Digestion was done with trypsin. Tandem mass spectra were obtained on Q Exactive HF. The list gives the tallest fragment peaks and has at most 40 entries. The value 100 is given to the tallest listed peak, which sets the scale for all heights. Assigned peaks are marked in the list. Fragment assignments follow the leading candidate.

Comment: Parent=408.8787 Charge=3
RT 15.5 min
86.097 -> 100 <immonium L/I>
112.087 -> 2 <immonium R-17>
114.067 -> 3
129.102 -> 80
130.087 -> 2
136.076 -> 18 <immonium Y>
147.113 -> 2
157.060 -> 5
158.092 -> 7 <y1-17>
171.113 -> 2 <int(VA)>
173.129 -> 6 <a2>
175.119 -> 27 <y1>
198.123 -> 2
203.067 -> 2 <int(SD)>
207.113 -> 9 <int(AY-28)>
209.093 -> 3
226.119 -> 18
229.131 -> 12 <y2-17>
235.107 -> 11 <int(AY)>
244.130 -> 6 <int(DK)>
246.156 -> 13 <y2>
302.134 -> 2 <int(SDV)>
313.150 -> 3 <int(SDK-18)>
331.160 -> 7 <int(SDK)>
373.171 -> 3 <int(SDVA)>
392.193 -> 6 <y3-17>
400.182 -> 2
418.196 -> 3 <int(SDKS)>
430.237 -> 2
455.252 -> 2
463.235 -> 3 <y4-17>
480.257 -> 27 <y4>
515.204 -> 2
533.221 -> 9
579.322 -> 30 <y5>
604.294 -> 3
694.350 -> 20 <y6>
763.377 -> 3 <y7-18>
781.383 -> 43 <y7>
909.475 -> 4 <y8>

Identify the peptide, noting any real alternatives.
ISDKSDVAYAR
P(correct): 0.99

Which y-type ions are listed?
y1, y2, y4, y5, y6, y7 and y8.

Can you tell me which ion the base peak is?
The peak at m/z 86.097 comes from immonium L/I, that is, the immonium ion of leucine or isoleucine.